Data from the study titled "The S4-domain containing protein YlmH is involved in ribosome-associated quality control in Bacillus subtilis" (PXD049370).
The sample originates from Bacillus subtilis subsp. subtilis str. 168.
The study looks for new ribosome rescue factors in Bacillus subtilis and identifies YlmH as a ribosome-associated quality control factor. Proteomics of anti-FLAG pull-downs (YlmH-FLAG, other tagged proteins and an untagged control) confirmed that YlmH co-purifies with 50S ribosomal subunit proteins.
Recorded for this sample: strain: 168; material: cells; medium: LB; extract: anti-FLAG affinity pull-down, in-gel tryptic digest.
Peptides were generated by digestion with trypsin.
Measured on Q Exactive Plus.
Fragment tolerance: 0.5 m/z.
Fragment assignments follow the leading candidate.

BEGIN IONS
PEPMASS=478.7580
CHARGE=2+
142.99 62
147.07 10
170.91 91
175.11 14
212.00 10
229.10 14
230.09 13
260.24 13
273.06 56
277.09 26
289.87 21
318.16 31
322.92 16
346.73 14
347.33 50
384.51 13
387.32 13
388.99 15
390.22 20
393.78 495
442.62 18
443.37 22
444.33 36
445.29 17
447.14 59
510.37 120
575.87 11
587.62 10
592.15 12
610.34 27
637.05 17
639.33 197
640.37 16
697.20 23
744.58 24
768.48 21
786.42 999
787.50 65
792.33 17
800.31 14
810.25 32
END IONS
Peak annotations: {"347.33": "y3", "510.37": "y4", "639.33": "y5", "786.42": "y6", "393.78": "y6(2+)", "170.91": "b2", "318.16": "b3", "447.14": "b4", "610.34": "b5", "697.20": "b6", "810.25": "b7", "768.48": "y6-H2O", "142.99": "a2", "640.37": "y5+i", "787.50": "y6+i"}
Interpretation: GLFEYSLK, high, 99%
Elemental formula: C46H69N9O13 | Mass error: -0.0 ppm | Matched intensity: 83% | Bonds covered: 6 of 7 | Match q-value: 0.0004 | Source protein: tRNA (guanine-N(7)-)-methyltransferase (trmB, O34522) | Protein positions: 157-164 | Species: Bacillus subtilis | Measured neutral mass: 955.501 Da | Stretches of unproven order: G1-L2